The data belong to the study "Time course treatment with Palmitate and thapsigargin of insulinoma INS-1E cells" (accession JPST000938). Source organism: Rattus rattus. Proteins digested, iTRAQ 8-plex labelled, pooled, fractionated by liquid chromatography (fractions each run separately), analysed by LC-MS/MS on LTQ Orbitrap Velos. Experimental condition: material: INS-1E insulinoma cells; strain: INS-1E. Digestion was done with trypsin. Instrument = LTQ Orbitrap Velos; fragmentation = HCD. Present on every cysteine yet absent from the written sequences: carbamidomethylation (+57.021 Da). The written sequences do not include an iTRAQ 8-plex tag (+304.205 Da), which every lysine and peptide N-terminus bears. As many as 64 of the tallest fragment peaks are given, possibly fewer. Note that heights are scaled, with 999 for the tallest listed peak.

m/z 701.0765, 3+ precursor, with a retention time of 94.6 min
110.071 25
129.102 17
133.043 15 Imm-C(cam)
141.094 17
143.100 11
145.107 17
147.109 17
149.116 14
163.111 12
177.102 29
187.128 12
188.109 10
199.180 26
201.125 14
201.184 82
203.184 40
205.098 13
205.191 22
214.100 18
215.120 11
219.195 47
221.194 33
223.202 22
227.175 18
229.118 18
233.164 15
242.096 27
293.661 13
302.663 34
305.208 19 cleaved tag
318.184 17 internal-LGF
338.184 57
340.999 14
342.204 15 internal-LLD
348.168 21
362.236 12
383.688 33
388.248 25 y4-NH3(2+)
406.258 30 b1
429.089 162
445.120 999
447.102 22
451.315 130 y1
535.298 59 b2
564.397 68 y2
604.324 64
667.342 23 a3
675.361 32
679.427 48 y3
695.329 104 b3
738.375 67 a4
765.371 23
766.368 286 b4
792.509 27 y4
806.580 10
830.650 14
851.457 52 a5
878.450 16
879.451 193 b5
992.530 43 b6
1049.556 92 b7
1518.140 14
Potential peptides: {"TECALLGFLLDLK": "60%", "TECALLGFILDLK": "40%"}
The I/L forms fit the peaks equally well.
Precursor neutral mass: 2100.208 Da